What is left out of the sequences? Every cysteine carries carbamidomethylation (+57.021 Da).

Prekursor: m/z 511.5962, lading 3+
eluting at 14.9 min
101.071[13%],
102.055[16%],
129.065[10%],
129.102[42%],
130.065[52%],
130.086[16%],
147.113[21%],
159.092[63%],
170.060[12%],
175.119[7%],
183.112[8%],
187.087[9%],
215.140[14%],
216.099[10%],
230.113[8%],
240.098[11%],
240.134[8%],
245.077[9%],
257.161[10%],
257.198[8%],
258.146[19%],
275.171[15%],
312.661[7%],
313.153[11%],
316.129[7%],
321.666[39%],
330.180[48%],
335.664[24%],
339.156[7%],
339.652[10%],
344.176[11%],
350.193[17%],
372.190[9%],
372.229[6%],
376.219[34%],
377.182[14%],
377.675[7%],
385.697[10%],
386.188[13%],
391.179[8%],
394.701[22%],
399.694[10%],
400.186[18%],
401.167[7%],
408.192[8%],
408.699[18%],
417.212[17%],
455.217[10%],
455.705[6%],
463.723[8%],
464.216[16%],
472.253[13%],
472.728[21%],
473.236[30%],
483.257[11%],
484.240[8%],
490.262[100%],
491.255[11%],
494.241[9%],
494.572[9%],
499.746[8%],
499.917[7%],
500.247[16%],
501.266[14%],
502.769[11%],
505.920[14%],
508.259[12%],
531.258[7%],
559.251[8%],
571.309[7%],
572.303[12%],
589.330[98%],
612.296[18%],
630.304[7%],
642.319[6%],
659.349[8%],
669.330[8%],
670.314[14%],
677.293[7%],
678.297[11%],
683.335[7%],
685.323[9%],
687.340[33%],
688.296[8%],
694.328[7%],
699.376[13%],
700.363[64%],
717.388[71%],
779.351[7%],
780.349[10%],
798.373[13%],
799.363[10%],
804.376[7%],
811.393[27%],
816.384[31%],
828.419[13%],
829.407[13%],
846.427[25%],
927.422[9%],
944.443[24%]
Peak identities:
ion	m/z
y1 +K	147.113
y2 +Q	275.171
y3 +T	376.219
y4 +N	490.262
y5 +V	589.330
y6 +Q	717.388
y7 +E	846.427
b2 +KK	257.198
b2^2	129.102
b4 +DE	501.266
b5 +W	687.340
b5^2	344.176
b6 +E	816.384
b6^2	408.699
b7 +Q	944.443
b7^2	472.728
y1-NH3	130.086
y2-H2O	257.161
y2-NH3	258.146
y4-H2O	472.253
y4-NH3	473.236
y5-NH3	572.303
y6-H2O	699.376
y6-NH3	700.363
y6-H2O^2	350.193
y7-H2O	828.419
y7-NH3	829.407
y11-NH3^2	694.328
b4-H2O	483.257
b4-NH3	484.240
b5-H2O	669.330
b5-NH3	670.314
b5-NH3^2	335.664
b6-H2O	798.373
b6-NH3	799.363
b6-H2O^2	399.694
b6-NH3^2	400.186
b7-NH3	927.422
b7-H2O^2	463.723
b7-NH3^2	464.216
b11-NH3^2	685.323
a5	659.349
prec-NH3^3	505.920
int(NT)	216.099
int(TQ)	230.113
int(DE)	245.077
int(EW)	316.129
int(KDEW)	559.251
imm. Q	101.071
imm. E	102.055
imm. W	159.092
Top candidate: KKDEWEQVNTQK
Conf.: secure, 99%
Modified residues: none | Precursor error: +2.4 ppm | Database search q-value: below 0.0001 | Taxon: Toxoplasma gondii | Precursor neutral mass: 1531.767 Da | Stretches of unproven order: D3-E4

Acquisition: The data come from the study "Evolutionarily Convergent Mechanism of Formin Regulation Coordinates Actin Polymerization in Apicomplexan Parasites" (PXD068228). The sample was obtained from Toxoplasma gondii ME49. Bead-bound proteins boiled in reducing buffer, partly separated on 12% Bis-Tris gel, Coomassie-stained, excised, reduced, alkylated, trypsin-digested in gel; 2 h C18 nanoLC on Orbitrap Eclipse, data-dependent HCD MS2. The digestion used trypsin. Mass spectrometer: Orbitrap Eclipse.